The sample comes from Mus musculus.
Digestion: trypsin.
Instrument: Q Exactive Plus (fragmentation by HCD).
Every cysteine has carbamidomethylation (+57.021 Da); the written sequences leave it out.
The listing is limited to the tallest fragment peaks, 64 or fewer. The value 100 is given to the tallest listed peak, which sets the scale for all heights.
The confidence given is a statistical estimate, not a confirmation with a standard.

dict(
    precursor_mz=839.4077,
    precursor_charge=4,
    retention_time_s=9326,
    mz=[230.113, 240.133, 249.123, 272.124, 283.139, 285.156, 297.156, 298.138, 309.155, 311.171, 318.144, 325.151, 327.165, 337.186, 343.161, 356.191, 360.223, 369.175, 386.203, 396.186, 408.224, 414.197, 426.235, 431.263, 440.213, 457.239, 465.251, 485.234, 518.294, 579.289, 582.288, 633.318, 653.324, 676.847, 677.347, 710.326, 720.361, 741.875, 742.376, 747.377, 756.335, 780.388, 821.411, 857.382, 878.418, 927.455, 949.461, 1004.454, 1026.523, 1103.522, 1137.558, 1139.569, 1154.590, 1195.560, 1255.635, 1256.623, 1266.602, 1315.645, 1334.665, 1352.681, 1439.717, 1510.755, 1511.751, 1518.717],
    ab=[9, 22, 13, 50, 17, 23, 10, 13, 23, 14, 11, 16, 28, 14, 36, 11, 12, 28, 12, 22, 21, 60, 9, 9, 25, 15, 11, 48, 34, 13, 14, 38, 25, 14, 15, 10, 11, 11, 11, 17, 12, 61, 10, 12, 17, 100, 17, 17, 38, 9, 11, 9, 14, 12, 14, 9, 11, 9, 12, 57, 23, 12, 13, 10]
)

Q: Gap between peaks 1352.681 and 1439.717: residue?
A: That is a gap of 87.036, so it matches serine (S) (residue mass 87.032).

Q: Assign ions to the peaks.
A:
360.22 → y3 +NVK
431.26 → y4 +A
518.29 → y5 +S
633.32 → y6 +D
780.39 → y7 +F
927.46 → y8 +F
1026.52 → y9 +V
1154.59 → y10 +Q
1255.64 → y11 +T
1352.68 → y12 +P
676.85 → y12++
1439.72 → y13 +S
720.36 → y13++
1510.76 → y14 +A
272.12 → b3 +AEA
343.16 → b4 +A
414.20 → b5 +A
485.23 → b6 +A
582.29 → b7 +P
653.32 → b8 +A
821.41 → b10 +PA
949.46 → b12 +AG
1137.56 → y10-NH3
1334.67 → y12-H2O
325.15 → b4-H2O
396.19 → b5-H2O
386.20 → a5
457.24 → a6
230.11 → internal TQ
240.13 → internal AAP
249.12 → internal FT
283.14 → internal PGQ
285.16 → internal ANV
297.16 → internal PAAG
309.16 → internal PTQ-H2O
311.17 → internal AAAP
327.17 → internal PTQ
337.19 → internal APAP
408.22 → internal PAPAA
426.24 → internal PTQV
677.35 → y12++ iso1
1511.75 → y14 iso1

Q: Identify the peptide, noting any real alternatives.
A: AEAAAAPAPAAGPGQMSFTFASPTQVFFDSANVK
Confidence: 99%

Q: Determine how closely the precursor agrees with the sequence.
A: Against the calculated m/z of 839.4079, the error is -0.3 ppm.

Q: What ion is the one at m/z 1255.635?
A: At m/z 1255.635 the ion is y11, which denotes the last 11 residues (TQVFFDSANVK), charge 1+.